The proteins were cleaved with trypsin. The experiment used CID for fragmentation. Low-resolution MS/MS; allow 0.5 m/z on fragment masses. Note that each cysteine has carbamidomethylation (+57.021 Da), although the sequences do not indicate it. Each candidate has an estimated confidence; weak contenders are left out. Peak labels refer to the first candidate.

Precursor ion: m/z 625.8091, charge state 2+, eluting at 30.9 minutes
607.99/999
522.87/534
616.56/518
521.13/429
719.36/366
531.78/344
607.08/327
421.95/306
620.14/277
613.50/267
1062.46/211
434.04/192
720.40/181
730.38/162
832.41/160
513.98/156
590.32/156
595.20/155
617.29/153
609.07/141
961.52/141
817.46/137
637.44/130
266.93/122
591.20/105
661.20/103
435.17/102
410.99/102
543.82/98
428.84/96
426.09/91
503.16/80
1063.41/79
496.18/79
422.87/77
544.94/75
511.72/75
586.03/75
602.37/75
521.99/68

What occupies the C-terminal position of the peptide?
Lysine, K.

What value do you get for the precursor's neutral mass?
Subtract 1.00728 from the m/z and multiply the result by 2: 1249.604 Da.

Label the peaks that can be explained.
y4: 434.04
y5 +S: 521.13
y6 +V: 620.14
y7 +V: 719.36
y8 +L: 832.41
y9 +E: 961.52
y10 +T: 1062.46
y10(2+): 531.78
b7: 730.38
b8 +S: 817.46
y5-H2O: 503.16
y6-H2O: 602.37
y10-H2O(2+): 522.87
precursor-H2O(2+): 616.56
y5 M+1: 521.99
y7 M+1: 720.40
y10 M+1: 1063.41

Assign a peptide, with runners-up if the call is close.
TSTELVVSDDGK
Conf.: near certain
Other contenders: none

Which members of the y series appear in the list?
y4, y5, y6, y7, y8, y9 and y10.

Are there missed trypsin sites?
No.

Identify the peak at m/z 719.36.
That's y7 at m/z 719.36, in other words the last 7 residues (VVSDDGK), charge 1+.

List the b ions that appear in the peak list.
b7 and b8.